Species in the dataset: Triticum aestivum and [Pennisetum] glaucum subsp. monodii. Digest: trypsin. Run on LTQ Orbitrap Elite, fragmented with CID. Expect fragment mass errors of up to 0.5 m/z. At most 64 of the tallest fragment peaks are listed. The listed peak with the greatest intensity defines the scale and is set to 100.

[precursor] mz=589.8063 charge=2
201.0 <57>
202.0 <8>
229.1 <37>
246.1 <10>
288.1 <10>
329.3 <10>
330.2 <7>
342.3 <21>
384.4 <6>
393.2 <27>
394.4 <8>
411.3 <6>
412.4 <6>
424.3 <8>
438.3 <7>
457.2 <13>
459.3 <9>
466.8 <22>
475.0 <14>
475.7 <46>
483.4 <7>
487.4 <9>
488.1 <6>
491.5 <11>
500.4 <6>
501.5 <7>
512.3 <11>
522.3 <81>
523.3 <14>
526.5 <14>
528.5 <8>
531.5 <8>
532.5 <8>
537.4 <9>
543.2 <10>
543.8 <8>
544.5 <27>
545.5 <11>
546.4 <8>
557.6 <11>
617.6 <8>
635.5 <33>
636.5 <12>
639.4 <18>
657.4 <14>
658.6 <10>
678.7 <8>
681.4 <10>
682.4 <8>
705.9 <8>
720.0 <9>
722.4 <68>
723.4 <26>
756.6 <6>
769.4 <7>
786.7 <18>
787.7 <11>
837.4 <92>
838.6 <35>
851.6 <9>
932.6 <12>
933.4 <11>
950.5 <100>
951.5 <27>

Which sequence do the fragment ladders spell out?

The precursor has m/z 589.8063 and charge 2+, which gives a neutral mass of 1177.598 Da.

y ions, from the C-terminus, starting at water plus a proton (19.018):
y2 246.1: +227.1 = a gap that may be A + R, or K/Q + V, or L/I + N (this step gives no order)
y3 393.2: +147.1 = F
y4 522.3: +129.1 = E
y5 635.5: +113.2 = L/I
y6 722.4: +86.9 = S
y7 837.4: +115.0 = D
y8 950.5: +113.1 = L/I
Difference between MH+ and the last y ion: 228.1 = a gap that may be D + L/I, or E + V, or M + P, or N + N (this step gives no order)

b fragments, read from the N-terminus, starting with one proton (1.007):
b2 229.1: +228.1 = a gap that may be D + L/I, or E + V, or M + P, or N + N (this step gives no order)
b3 342.3: +113.2 = L/I
b4 457.2: +114.9 = D
b6 657.4: +200.2 = a gap that may be A + E, or C + P, or L/I + S, or T + V (this step gives no order)

That gives (228.1 Da)LDSLEF(227.1 Da); these steps do not settle the rest. Leu and Ile weigh the same, so both are written L.

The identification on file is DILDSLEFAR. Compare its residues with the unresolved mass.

228.1 Da is DI, whose residues add up to 228.111.
227.1 Da is AR, whose residues add up to 227.138.
Its calculated mass is 1177.598 Da, and the precursor gives 1177.598.

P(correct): 99%
Peaks accounted for: 229.1 = b2 | 246.1 = y2 | 342.3 = b3 | 393.2 = y3 | 457.2 = b4 | 475.7 = y8^2 | 522.3 = y4 | 523.3 = y4 iso1 | 532.5 = y9^2 | 635.5 = y5 | 636.5 = y5 iso1 | 639.4 = b6-H2O | 657.4 = b6 | 722.4 = y6 | 723.4 = y6 iso1 | 769.4 = b7-NH3 | 837.4 = y7 | 838.6 = y7 iso1 | 950.5 = y8 | 951.5 = y8 iso1